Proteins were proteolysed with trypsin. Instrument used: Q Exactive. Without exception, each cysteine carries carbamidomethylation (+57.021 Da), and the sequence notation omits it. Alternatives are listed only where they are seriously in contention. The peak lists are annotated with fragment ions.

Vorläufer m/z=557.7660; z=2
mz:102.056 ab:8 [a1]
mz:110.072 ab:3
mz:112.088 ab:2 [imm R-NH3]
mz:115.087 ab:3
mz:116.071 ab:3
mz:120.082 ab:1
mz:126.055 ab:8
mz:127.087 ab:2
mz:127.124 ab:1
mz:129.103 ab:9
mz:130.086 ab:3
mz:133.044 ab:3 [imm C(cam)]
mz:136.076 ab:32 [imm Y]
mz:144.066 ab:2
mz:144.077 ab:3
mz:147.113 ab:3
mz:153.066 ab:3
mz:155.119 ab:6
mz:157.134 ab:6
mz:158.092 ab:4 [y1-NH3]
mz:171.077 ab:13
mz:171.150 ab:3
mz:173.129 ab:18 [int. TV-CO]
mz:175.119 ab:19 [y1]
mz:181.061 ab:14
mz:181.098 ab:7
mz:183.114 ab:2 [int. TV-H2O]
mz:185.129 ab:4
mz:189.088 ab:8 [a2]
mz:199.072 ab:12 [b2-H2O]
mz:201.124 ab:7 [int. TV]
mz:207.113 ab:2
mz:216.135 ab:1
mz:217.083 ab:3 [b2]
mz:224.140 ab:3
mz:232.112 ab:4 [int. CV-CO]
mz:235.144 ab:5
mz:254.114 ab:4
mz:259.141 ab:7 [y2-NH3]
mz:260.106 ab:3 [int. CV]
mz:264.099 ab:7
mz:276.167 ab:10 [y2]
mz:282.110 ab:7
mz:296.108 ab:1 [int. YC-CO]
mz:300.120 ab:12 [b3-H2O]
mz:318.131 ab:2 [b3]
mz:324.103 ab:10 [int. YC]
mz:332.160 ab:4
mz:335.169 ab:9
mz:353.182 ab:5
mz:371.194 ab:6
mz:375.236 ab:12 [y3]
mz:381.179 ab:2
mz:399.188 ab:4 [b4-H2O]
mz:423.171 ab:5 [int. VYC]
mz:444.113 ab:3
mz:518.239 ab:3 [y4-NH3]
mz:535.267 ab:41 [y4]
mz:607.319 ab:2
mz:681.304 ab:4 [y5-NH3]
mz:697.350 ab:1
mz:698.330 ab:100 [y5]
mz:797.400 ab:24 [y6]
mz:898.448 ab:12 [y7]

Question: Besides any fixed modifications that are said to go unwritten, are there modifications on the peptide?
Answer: No, none to report.

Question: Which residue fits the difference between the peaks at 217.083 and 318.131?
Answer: The distance between the peaks is 101.048, which fits the residue mass of threonine (T), 101.048.

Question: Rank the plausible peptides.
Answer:
* ESTVYCVTR (confidence 0.99)

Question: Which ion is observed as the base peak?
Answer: m/z 698.330 is due to y5, that is, the last 5 residues (YCVTR), charge 1+.

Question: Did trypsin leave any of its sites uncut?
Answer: No site was missed.

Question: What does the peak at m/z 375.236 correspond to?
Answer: m/z 375.236: y3, the last 3 residues (VTR), charge 1+.

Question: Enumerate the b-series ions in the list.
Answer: b2 and b3.